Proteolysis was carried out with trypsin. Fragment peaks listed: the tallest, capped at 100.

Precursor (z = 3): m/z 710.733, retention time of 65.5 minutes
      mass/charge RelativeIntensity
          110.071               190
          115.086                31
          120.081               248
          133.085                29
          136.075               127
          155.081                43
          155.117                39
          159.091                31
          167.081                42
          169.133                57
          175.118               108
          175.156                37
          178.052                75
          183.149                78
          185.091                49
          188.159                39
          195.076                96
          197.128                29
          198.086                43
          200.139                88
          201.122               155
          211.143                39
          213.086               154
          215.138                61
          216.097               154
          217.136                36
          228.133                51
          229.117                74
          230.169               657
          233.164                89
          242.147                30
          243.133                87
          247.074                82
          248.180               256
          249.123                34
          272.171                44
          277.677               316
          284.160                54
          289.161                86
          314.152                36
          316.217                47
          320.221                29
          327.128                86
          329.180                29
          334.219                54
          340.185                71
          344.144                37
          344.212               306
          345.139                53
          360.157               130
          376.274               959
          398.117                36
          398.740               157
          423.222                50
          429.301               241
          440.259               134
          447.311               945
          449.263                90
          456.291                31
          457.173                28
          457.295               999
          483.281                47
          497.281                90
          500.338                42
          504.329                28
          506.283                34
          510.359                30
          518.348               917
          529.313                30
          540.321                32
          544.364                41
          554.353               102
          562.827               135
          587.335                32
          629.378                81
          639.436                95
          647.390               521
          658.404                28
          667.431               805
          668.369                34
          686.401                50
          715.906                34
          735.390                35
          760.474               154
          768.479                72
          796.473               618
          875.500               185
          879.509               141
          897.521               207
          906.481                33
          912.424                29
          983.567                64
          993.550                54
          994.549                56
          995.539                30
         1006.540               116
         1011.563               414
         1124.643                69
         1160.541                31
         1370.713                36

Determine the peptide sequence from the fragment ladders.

The neutral mass is 2129.177 Da for the 3+ precursor at m/z 710.733.

y ions read from the C-terminal end; the starting point is water plus a proton (19.018):
y1 376.274: +357.256 = K(+229.16)
y2 447.311: +71.037 = A
y3 518.348: +71.037 = A
y4 647.390: +129.042 = E
y5 760.474: +113.084 = L/I
y6 875.500: +115.026 = D
y7 1006.540: +131.040 = M
The gap from the last y ion to the whole peptide (MH+) is 1123.64, which corresponds to an unresolved gap

b ladder from the N-terminus, baseline proton = 1.007:
b1 344.212: +343.205 = N with the terminal +229.16
b2 457.295: +113.083 = L/I
b3 554.353: +97.058 = P
b4 667.431: +113.078 = L/I
b5 796.473: +129.042 = E
b6 897.521: +101.048 = T
b7 1011.563: +114.042 = N
b8 1124.643: +113.080 = L/I
b10 1370.713: +246.070 = tentatively D + M, order unknown

Match = [+229.1629]-NLPIETNIMDLEAAK[+229.1629], mass (calc.) = 2129.181 Da. The mass differences alone cannot distinguish L from I.

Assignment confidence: confident, 99%
Explained peaks: y1 (376.274), y2 (447.311), y3 (518.348), y4 (647.390), y5 (760.474), y6 (875.500), y7 (1006.540), b1 (344.212), b2 (457.295), b3 (554.353), b4 (667.431), b5 (796.473), b6 (897.521), b7 (1011.563), b8 (1124.643), b10 (1370.713), y3-H2O (500.338), y4-H2O (629.378), b6-H2O (879.509), b7-H2O (993.550), a1 (316.217), a2 (429.301), a4 (639.436), a5 (768.479), a7 (983.567), internal LP-CO (183.149), internal TN-H2O (198.086), internal NI-CO (200.139), internal DL-CO (201.122), internal LP (211.143), internal IE-CO (215.138), internal TN (216.097), internal NI (228.133), internal DL (229.117), internal IE (243.133), internal MD (247.074), internal ETN-H2O (327.128), internal TNI (329.180), internal PIE (340.185), internal ETN (345.139), internal IMD (360.157), intact tag (230.169), b7-H2O isotope (994.549)